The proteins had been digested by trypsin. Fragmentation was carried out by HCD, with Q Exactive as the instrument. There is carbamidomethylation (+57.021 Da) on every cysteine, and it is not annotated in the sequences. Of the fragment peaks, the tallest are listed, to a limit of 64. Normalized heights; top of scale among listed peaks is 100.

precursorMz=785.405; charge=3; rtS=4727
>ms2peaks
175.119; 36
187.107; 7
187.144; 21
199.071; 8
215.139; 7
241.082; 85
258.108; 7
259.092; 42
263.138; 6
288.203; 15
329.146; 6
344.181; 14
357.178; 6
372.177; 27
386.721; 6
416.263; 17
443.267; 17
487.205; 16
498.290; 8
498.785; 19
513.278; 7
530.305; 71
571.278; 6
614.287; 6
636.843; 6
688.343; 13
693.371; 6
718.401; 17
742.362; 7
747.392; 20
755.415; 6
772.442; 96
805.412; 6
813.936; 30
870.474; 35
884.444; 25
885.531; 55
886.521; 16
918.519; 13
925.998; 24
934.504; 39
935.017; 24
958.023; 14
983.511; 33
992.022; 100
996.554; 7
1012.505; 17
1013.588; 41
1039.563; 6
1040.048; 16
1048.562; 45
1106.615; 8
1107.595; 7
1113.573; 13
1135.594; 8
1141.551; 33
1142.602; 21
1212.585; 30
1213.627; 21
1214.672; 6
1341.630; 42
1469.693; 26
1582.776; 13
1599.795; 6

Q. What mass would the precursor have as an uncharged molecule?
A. In daltons, 2353.193, from (m/z − 1.00728) × 3.

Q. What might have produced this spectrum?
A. (ac)-SELDQLRQEAEQLK(gg)NQIR (99%)

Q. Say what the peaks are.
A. 992.022 [y15 2+]; 772.442 [y5]; 241.082 [b2-H2O]; 530.305 [y4]; 885.531 [y6]; 1048.562 [y16 2+]; 259.092 [b2]; 1341.630 [b11]; 1013.588 [y7]; 934.504 [y14 2+]; 175.119 [y1]; 870.474 [y13 2+]; 983.511 [y15-NH3 2+]; 1141.551 [b9]; 813.936 [y12 2+]; 1212.585 [b10]; 372.177 [b3]; 1469.693 [b12]; 884.444 [b7]; 925.998 [y14-NH3 2+]; 498.785 [y7-NH3 2+]; 443.267 [y6 2+]; 416.263 [y3]; 1012.505 [b8]; 1040.048 [y16-NH3 2+]; 487.205 [b4]; 288.203 [y2]; 344.181 [a3]; 1582.776 [b13]; 513.278 [y4-NH3]; 996.554 [y7-NH3]; 258.108 [internal QE]; 755.415 [y5-NH3]; 571.278 [b9 2+]; 357.178 [internal LDQ]; 329.146 [internal QEA]; 386.721 [y5 2+]; 1039.563 [y16-H2O 2+]

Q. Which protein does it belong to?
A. Guanine nucleotide-binding protein G(I)/G(S)/G(T) subunit beta-1 (Gnb1, P62874), residues 2 to 19.